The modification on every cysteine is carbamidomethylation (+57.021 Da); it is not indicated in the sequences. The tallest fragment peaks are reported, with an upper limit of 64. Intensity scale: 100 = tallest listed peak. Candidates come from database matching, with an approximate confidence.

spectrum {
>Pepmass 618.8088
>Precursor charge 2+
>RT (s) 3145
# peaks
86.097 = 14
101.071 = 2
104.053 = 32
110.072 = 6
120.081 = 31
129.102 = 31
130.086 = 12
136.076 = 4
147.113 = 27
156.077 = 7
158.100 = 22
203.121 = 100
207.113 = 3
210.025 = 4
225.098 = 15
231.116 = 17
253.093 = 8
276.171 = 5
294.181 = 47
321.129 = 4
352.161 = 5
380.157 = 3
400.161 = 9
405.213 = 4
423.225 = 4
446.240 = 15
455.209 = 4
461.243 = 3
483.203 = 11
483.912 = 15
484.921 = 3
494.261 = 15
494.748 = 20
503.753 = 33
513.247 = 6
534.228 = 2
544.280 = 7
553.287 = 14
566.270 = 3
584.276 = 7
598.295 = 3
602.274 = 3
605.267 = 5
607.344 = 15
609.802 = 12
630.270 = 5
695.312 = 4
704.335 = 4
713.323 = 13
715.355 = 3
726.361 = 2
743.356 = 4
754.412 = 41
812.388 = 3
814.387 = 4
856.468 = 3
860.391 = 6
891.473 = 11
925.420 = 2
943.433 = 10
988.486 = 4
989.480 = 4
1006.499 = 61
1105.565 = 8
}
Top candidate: MVN(deam)HFIAEFK - firm
Mods: deamidation on N3; Molecular formula: C58H85N13O15S; Cleavages seen: 9 of 9; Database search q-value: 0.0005; Protein match: Heat shock cognate 71 kDa protein (HSPA8, P11142); Protein's organism: Homo sapiens; Precursor neutral mass: 1235.603 Da
Explained peaks: a2 at 203.121, y8 at 1006.499, y2 at 294.181, y6 at 754.412, y8^2 at 503.753, imm. M at 104.053, imm. F at 120.081, y1-H2O at 129.102, y1 at 147.113, y8-H2O^2 at 494.748, b2 at 231.116, y7^2 at 446.240, y4 at 494.261, y5 at 607.344, N(deam)H-CO internal at 225.098, imm. L/I at 86.097, y9^2 at 553.287, precursor-H2O^2 at 609.802, y1-NH3 at 130.086, y7 at 891.473, b4 at 483.203, b8 at 943.433, N(deam)HF internal at 400.161, N(deam)H internal at 253.093, y9 at 1105.565, y9-H2O^2 at 544.280, imm. H at 110.072, N(deam)HFI internal at 513.247, VN(deam)H internal at 352.161, b5 at 630.270, y2-H2O at 276.171, y3 at 423.225, y8-NH3 at 989.480, a4 at 455.209, b6 at 743.356, y8-H2O at 988.486, y3-H2O at 405.213, b7 at 814.387, a5 at 602.274, a6 at 715.355, b8-H2O at 925.420

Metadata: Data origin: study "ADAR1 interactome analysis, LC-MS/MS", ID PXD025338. The sample was sourced from Homo sapiens. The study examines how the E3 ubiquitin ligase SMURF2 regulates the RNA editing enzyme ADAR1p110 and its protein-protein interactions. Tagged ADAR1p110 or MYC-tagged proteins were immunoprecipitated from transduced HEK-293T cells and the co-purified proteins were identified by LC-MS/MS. Conditions of this sample: strain: HEK-293T; material: cells. Protein cleavage by trypsin. Spectra were acquired by HCD fragmentation; the instrument was Q Exactive.